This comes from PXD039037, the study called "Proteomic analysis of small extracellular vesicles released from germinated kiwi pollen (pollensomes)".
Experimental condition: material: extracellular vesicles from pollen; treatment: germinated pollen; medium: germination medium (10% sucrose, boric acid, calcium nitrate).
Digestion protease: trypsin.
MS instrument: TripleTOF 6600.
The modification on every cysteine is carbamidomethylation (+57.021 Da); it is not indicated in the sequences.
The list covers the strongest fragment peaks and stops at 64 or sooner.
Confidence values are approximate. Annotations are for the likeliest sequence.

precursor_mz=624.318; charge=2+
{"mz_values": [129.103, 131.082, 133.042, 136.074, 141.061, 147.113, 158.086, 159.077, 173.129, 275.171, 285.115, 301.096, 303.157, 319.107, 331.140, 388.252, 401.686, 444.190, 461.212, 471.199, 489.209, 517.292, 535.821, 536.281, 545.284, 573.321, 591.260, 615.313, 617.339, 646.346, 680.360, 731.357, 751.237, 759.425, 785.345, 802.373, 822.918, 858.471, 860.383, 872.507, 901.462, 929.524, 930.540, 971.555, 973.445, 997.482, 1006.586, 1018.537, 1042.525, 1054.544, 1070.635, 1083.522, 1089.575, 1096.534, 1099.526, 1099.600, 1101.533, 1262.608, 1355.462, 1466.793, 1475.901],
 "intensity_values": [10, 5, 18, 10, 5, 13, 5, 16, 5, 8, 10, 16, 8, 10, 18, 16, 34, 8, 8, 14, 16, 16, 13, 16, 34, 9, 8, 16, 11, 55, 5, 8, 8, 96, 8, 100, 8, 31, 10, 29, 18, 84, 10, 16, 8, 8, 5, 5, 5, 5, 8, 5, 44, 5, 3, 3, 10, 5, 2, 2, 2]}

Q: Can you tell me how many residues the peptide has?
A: 11 residues.

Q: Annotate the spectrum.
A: 147.113 -> y(1) +K, 275.171 -> y(2) +Q, 388.252 -> y(3) +I, 517.292 -> y(4) +E, 646.346 -> y(5) +E, 759.425 -> y(6) +L, 872.507 -> y(7) +L, 929.524 -> y(8) +G, 1089.575 -> y(9) +C, 545.284 -> y(9)^2+, 159.077 -> b(2) +GT, 319.107 -> b(3) +C, 489.209 -> b(5) +GL, 860.383 -> b(8) +LEE, 1101.533 -> b(10) +IQ, 129.103 -> y(1)-H2O, 536.281 -> y(9)-H2O^2+, 301.096 -> b(3)-H2O, 471.199 -> b(5)-H2O, 1083.522 -> b(10)-H2O, 131.082 -> a(2), 615.313 -> precursor-H2O^2+, 133.042 -> Imm-C(cam)

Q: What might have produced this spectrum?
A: GTCGLLEEIQK [99%]

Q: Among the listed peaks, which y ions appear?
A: y1, y2, y3, y4, y5, y6, y7, y8 and y9.